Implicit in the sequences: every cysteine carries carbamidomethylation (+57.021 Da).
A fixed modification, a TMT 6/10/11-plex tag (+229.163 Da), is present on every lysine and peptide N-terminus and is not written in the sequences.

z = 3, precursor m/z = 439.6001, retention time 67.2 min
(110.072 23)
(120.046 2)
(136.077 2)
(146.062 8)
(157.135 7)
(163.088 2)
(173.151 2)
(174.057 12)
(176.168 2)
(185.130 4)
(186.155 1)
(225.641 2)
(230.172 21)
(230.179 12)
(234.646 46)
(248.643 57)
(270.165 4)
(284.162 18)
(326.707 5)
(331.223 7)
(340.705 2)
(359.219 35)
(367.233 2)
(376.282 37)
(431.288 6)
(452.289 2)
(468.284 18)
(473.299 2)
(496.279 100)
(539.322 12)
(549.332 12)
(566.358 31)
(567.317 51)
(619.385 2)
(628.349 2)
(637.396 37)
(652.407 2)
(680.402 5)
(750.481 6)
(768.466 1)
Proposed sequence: EHALAW[Trp->Kynurenin]K
Probability: 0.90
Formula: C55[13C]8H99N13[15N]2O15 | Mass error: +9.9 ppm | Cleavages seen: 6 of 6 | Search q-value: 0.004 | Taxon: Desulfitobacterium hafniense | Observed mass: 1315.778 Da
Fragment ions: y1 at 376.282; y2 at 566.358; y3 at 637.396; y4 at 750.481; b1 at 359.219; b2 at 496.279; b2++ at 248.643; b3 at 567.317; b3++ at 284.162; b4 at 680.402; b4++ at 340.705; y2-NH3 at 549.332; y3-H2O at 619.385; y4-NH3++ at 367.233; a1 at 331.223; a2 at 468.284; a3 at 539.322; a4 at 652.407; internal-AL-CO at 157.135; internal-AL at 185.130; immonium H at 110.072; tag ion at 230.172

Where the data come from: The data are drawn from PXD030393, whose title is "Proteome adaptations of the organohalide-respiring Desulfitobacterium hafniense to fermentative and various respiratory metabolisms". The analysed material came from Desulfitobacterium hafniense DCB-2. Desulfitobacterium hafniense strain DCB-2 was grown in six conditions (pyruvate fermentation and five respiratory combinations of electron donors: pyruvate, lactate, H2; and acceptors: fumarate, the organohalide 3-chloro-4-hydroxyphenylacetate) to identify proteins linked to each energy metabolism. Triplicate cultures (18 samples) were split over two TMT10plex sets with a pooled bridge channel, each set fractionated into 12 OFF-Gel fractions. The sample: strain: DCB-2; material: cells; extract: OFF-Gel peptide fraction; fraction: 09. For digestion, trypsin was used. How were the spectra acquired? On Orbitrap Fusion Lumos, using HCD.